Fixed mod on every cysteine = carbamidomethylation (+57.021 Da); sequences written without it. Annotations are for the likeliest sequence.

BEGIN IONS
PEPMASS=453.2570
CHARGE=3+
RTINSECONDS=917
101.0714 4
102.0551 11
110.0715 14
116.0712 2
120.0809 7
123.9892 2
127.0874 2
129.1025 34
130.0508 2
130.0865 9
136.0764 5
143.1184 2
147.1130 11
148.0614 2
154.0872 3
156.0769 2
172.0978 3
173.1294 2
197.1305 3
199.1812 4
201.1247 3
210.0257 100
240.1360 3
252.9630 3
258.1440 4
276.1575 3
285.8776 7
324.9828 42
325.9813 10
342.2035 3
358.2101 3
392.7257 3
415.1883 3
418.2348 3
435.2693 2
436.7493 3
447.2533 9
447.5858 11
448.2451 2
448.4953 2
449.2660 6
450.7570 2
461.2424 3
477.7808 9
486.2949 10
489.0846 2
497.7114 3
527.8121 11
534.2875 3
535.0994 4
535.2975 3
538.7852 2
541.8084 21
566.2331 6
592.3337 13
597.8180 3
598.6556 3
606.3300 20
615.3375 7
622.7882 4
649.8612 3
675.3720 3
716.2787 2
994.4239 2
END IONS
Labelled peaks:
* 147.1130 = y(1) +K
* 276.1575 = y(2) +E
* 461.2424 = y(4) +GQ
* 675.3720 = y(6) +TL
* 342.2035 = b(5) 2+
* 392.7257 = b(6) 2+ +T
* 449.2660 = b(7) 2+ +L
* 477.7808 = b(8) 2+ +G
* 541.8084 = b(9) 2+ +Q
* 606.3300 = b(10) 2+ +E
* 129.1025 = y(1)-H2O
* 130.0865 = y(1)-NH3
* 258.1440 = y(2)-H2O
* 592.3337 = y(10)-H2O 2+
* 597.8180 = b(10)-NH3 2+
* 447.2533 = parent-H2O 3+
* 447.5858 = parent-NH3 3+
* 101.0714 = imm. Q
* 102.0551 = imm. E
Putative peptide: RRQLETLGQEK (99%)
Modified residues: none
Matched intensity: 37%
Organism: Homo sapiens
Precursor neutral mass: 1356.749 Da
Stretches of unproven order: R1-E5

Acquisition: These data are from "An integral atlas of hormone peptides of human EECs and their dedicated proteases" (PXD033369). The specimen is from Homo sapiens. Sample details: genotype: wild type. Which protease was used? None; the peptides were measured undigested. Recorded on Orbitrap Exploris 480.